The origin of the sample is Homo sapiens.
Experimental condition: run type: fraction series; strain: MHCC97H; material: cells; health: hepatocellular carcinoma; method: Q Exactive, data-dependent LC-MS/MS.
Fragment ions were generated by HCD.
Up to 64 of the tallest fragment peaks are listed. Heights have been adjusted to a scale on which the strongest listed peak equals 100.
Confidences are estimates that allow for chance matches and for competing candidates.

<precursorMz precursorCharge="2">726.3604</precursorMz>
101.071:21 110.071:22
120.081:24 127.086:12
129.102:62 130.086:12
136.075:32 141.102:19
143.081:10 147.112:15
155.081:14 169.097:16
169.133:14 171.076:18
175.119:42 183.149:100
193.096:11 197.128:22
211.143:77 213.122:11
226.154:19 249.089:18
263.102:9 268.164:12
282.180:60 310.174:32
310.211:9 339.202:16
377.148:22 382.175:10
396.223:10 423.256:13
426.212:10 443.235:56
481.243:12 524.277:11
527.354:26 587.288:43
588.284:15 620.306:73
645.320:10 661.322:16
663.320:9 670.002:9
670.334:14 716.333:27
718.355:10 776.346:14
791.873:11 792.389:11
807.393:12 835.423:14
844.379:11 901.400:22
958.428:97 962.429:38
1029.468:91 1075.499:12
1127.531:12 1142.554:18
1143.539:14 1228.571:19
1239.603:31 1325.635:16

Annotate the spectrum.
  101.071 imm Q
  127.086 int(PG-CO)
  155.081 int(PG)
  169.133 int(VP-CO)
  175.119 y1
  183.149 int(PL-CO)
  197.128 int(VP)
  211.143 int(PL)
  213.122 b2
  282.180 a3
  310.174 b3
  310.211 int(VPL)
  339.202 int(PLAG)
  396.223 int(PLAGG)
  423.256 b4
  426.212 y5-NH3
  443.235 y5
  524.277 int(PLAGGQ)
  587.288 y7
  620.306 y14++
  661.322 y15-NH3++
  716.333 y8
  844.379 y9
  901.400 y10
  958.428 y11
  1029.468 y12
  1142.554 y13
  1239.603 y14

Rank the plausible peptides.
[Acetyl]-AVPLAGGQEGSPGGGR
Conf.: fairly confident

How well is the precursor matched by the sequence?
We calculate m/z 726.3655, so the error is -7.0 ppm.

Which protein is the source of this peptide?
RNA polymerase-associated protein RTF1 homolog (RTF1, Q92541), residues 18 to 33.

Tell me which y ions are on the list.
y1, y5, y7, y8, y9, y10, y11, y12, y13 and y14.

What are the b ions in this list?
b2, b3 and b4.